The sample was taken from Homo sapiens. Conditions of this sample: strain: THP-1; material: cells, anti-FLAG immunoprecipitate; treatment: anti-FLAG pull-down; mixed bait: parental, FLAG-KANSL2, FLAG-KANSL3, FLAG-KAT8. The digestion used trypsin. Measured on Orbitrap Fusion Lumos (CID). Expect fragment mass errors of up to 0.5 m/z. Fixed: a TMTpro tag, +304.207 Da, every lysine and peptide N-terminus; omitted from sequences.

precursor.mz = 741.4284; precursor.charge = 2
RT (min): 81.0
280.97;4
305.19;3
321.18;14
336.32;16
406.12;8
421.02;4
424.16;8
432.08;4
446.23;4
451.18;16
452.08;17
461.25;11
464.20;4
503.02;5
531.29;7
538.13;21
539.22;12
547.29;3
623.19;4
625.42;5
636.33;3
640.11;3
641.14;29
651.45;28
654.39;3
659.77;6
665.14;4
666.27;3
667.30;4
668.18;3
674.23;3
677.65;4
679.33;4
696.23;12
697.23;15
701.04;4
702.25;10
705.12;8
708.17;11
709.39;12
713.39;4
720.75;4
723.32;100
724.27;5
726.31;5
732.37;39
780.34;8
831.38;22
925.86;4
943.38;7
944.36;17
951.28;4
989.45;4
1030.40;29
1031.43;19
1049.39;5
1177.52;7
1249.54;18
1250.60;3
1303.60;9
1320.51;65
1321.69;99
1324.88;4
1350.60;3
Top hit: FSYELSK (confidence 0.99)
Mods: only the fixed ones | Molecular formula: C57[13C]14H110N10[15N]4O19 | Calculated mass: 1480.8423 Da | Error: -0.0 ppm | Intensity explained: 31% | Cleavages seen: 6 of 6 | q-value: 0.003 | Specificity: one end was not made by the enzyme | Order taken from the database: none
Explained peaks: a1 424.16 | y1 451.18 | b1 452.08 | y2 538.13 | b2 539.22 | y3 651.45 | a3 674.23 | b3 702.25 | precursor-H2O++ 732.37 | y4 780.34 | b4 831.38 | y5 943.38 | b5 944.36 | y6 1030.40 | b6 1031.43